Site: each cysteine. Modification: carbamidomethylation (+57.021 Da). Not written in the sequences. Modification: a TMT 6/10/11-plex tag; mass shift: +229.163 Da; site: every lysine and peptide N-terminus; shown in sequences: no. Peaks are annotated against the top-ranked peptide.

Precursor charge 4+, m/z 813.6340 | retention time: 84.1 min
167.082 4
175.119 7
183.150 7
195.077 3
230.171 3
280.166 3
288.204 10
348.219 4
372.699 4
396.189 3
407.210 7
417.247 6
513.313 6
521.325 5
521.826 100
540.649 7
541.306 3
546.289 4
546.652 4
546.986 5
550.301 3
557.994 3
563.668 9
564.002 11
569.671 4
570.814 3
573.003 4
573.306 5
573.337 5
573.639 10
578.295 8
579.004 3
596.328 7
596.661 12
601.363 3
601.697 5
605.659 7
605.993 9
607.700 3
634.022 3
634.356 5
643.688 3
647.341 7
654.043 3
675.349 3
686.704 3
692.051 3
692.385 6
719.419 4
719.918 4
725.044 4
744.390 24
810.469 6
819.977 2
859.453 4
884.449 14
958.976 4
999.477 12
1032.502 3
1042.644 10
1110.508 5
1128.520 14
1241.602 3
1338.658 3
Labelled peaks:
  175.119 y1+ +R
  288.204 y2+ +L
  417.247 y3+ +E
  546.289 y4+ +E
  647.341 y5+ +T
  744.390 y6+ +P
  372.699 y6++
  570.814 b5++
  550.301 b10+++
  407.210 y7-H3PO4++
  884.449 y8-H3PO4+
  999.477 y9-H3PO4+
  1128.520 y10-H3PO4+
  1241.602 y11-H3PO4+
  1338.658 y12-H3PO4+
  1042.644 b5-H3PO4+
  521.826 b5-H3PO4++
  719.419 b9-H3PO4++
  859.453 b11-H3PO4++
  396.189 PPSN internal
  230.171 whole tag
  719.918 b9-H3PO4++ M+1
Top candidate: ERSKT(ph)PPSNLS(ph)PIEDAS(ph)PTEELR - 85%; else ERS(ph)KTPPSNLS(ph)PIEDAS(ph)PTEELR - 5%
The peaks do not settle the modification site.
Chemical formula: C123[13C]8H220N33[15N]2O54P3; Theoretical neutral mass: 3250.4967 Da; Error: +3.1 ppm; Share of listed intensity explained: 54%; Backbone bonds with an ion: 8 of 22; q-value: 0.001; Measured neutral mass: 3250.507 Da

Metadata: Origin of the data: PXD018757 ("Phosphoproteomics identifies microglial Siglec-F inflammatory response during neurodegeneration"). Taxon: Mus musculus. Experimental condition: method: TMT labelled, phosphopeptide enrichment, LC-MS/MS. Digestion enzyme: trypsin. These are HCD spectra.